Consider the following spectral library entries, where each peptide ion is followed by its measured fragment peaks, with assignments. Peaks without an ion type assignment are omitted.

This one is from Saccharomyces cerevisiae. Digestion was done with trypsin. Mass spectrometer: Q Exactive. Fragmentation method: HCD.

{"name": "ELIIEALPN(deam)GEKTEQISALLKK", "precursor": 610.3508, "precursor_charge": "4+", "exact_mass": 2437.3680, "peak_mz": [199.1806, 201.0871, 215.1391, 225.1231, 227.1758, 242.1866, 243.1339, 275.2080, 314.1708, 338.2073, 356.2169, 388.2932, 427.2547, 451.2922, 469.3014, 552.9763, 572.4124, 598.3425, 659.4457, 669.3834, 722.9230, 771.9255, 772.5366, 780.4344, 819.9561, 828.9620, 921.0239, 985.5425, 1130.6798], "height": [151, 143, 440, 57, 95, 53, 557, 107, 380, 120, 200, 60, 145, 76, 49, 403, 49, 55, 166, 177, 106, 70, 71, 222, 130, 999, 53, 81, 54], "label": ["internal-LI-CO", "internal-EA", "a2", "b2-H2O", "internal-LI", "internal-LK", "b2", "y2", "internal-IEA", "b3-H2O", "b3", "y3", "internal-IIEA", "b4-H2O", "b4", "y15+++", "y5", "b5", "y6", "b6", "y13++", "y14-NH3++", "y7", "y14++", "y15-H2O++", "y15++", "y17++", "y18++", "y10"]}
Estimated confidence: near certain